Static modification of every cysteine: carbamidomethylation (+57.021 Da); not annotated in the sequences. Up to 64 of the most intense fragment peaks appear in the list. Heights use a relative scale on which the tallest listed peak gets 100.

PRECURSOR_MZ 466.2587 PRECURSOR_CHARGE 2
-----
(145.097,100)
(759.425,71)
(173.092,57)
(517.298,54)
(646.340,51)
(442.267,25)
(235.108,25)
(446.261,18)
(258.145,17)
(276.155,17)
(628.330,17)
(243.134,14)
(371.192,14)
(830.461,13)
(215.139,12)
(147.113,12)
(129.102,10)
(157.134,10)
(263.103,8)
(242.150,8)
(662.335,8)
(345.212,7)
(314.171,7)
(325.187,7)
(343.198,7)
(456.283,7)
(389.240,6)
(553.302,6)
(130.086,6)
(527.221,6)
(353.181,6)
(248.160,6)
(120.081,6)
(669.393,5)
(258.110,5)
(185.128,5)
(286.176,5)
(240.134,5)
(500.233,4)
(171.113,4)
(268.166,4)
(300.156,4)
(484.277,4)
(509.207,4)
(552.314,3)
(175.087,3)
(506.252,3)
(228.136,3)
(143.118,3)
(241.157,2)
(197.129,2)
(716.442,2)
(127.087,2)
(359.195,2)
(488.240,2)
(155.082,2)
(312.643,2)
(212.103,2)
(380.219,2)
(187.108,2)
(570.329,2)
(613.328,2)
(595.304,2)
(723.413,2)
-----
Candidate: TALEAGLEK
Posterior probability: 0.99
Modified residues: none
Chemical formula: C40H70N10O15
Calculated mass: 930.5022 Da
Precursor mass error: +0.7 ppm
Intensity explained: 75%
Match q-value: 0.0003
Measured neutral mass: 930.503 Da
Assigned peaks: 129.10 [y1-18], 130.09 [y1-17], 143.12 [int. GL-28], 145.10 [a2], 147.11 [y1], 155.08 [b2-18], 157.13 [int. AL-28], 171.11 [int. GL], 173.09 [b2], 185.13 [int. AL], 215.14 [int. LE-28], 242.15 [int. AGL], 243.13 [int. LE], 258.11 [int. EAG], 258.15 [y2-18], 268.17 [b3-18], 276.16 [y2], 286.18 [b3], 300.16 [int. GLE], 314.17 [int. ALE], 371.19 [int. LEAG], 380.22 [y7^2], 389.24 [y3], 446.26 [y4], 517.30 [y5], 628.33 [y6-18], 646.34 [y6], 759.43 [y7], 830.46 [y8]

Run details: Enzyme used for proteolysis: trypsin. MS2 spectra: HCD, acquired on Q Exactive HF.